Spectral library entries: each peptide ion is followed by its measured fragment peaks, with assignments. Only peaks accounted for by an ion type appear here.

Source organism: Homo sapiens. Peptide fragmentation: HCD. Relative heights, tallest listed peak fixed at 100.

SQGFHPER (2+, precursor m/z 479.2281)
{110.071, 16} immonium H,
{120.081, 2} immonium F,
{175.118, 21} y1,
{188.102, 2} a2,
{198.087, 2} b2-H2O,
{199.070, 7} b2-NH3,
{216.097, 29} b2,
{227.101, 2} int. PE,
{256.092, 3} b3-NH3,
{269.639, 12} y4^2+,
{273.118, 18} b3,
{285.133, 1} int. FH,
{304.160, 3} y2,
{342.153, 8} int. GFH,
{343.171, 4} y5^2+,
{371.683, 27} y6^2+,
{383.205, 2} y3-H2O,
{384.186, 5} y3-NH3,
{392.190, 5} a4,
{401.212, 83} y3,
{420.186, 3} b4,
{426.706, 9} y7-H2O^2+,
{427.201, 13} y7-NH3^2+,
{435.710, 4} y7^2+,
{470.220, 7} parent-H2O^2+,
{520.255, 3} y4-H2O,
{529.250, 8} a5,
{538.271, 41} y4,
{557.244, 12} b5,
{685.338, 13} y5,
{725.337, 3} y6-NH3,
{742.359, 100} y6,
{783.332, 3} b7,
{853.384, 1} y7-NH3
P(correct): 0.99

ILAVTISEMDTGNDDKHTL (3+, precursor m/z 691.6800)
{110.072, 14} immonium H,
{143.119, 17} int. AV-CO,
{157.135, 4} int. LA-CO,
{171.114, 16} int. AV,
{173.130, 10} int. VT-CO,
{183.114, 4} int. VT-H2O,
{185.130, 10} int. LA,
{189.088, 3} int. SE-CO,
{199.073, 3} int. SE-H2O,
{199.182, 100} a2,
{201.125, 13} int. VT,
{215.141, 20} y2-H2O,
{217.084, 9} int. SE,
{227.177, 78} b2,
{233.151, 4} y2,
{239.115, 3} int. HT,
{254.151, 15} int. AVT-H2O,
{272.162, 22} int. AVT,
{284.199, 5} int. LAV,
{298.215, 44} b3,
{352.200, 5} y3-H2O,
{370.211, 10} y3,
{385.249, 3} int. LAVT,
{623.774, 5} y11^2+,
{722.806, 12} y13-H2O^2+,
{731.813, 21} y13^2+,
{732.313, 22} y13^2+ iso1,
{779.345, 5} y14-H2O^2+,
{788.359, 16} y14^2+,
{788.856, 20} y14^2+ iso1,
{829.881, 18} y15-H2O^2+,
{830.370, 9} y15-NH3^2+,
{838.880, 29} y15^2+,
{879.909, 10} y16-NH3^2+,
{888.411, 14} y16^2+,
{899.431, 13} y8,
{914.929, 13} y17-H2O^2+,
{923.932, 37} y17^2+,
{980.477, 9} y18^2+,
{982.465, 4} y9-H2O,
{1000.474, 24} y9,
{1098.487, 4} y10-NH3,
{1246.543, 13} y11,
{1375.594, 3} y12,
{1444.611, 5} y13-H2O,
{1462.626, 19} y13
P(correct): 0.99

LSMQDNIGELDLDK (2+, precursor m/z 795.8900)
{129.102, 6} y1-H2O,
{130.086, 5} y1-NH3,
{147.113, 9} y1,
{173.128, 4} a2,
{183.113, 9} b2-H2O,
{187.072, 5} int. GE,
{201.124, 21} b2,
{229.120, 5} int. LD,
{244.092, 5} int. QD,
{260.107, 11} int. MQ,
{262.140, 23} y2,
{314.155, 18} b3-H2O,
{343.161, 7} int. DNI,
{375.135, 11} int. MQD,
{375.224, 25} y3,
{490.252, 30} y4,
{603.339, 34} y5,
{789.400, 100} y7,
{902.486, 10} y8,
{1016.523, 24} y9,
{1131.557, 32} y10
P(correct): 0.99

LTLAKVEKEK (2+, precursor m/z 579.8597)
{129.102, 89} y1-H2O,
{130.086, 19} y1-NH3,
{147.113, 38} y1,
{157.133, 6} int. LA-CO,
{185.128, 8} int. LA,
{187.144, 99} a2,
{197.129, 40} b2-H2O,
{200.140, 28} int. AK,
{215.139, 67} b2,
{258.145, 36} y2-H2O,
{276.156, 20} y2,
{286.177, 10} int. TLA,
{299.208, 6} int. AKV,
{310.213, 56} b3-H2O,
{313.224, 6} int. LAK,
{328.224, 6} b3,
{357.214, 11} int. KVE,
{371.727, 9} y6-H2O^2+,
{380.732, 10} y6^2+,
{386.240, 9} y3-H2O,
{387.187, 7} int. EKE,
{399.262, 8} b4,
{404.251, 30} y3,
{412.291, 13} int. LAKV,
{414.271, 4} int. TLAK,
{416.250, 27} y7^2+,
{428.250, 7} int. AKVE,
{472.793, 18} y8^2+,
{485.309, 9} int. KVEK,
{486.255, 9} int. VEKE,
{497.801, 4} b9-H2O^2+,
{514.311, 11} y9-H2O^2+,
{515.280, 13} y4-H2O,
{523.316, 31} y9^2+,
{533.293, 35} y4,
{570.854, 7} parent-H2O^2+,
{608.412, 6} b6-H2O,
{614.351, 13} y5-H2O,
{626.424, 13} b6,
{632.361, 59} y5,
{742.441, 4} y6-H2O,
{755.466, 7} b7,
{760.457, 64} y6,
{831.494, 100} y7,
{944.581, 55} y8,
{994.596, 6} b9-H2O,
{1012.609, 5} b9,
{1045.622, 24} y9
P(correct): 0.99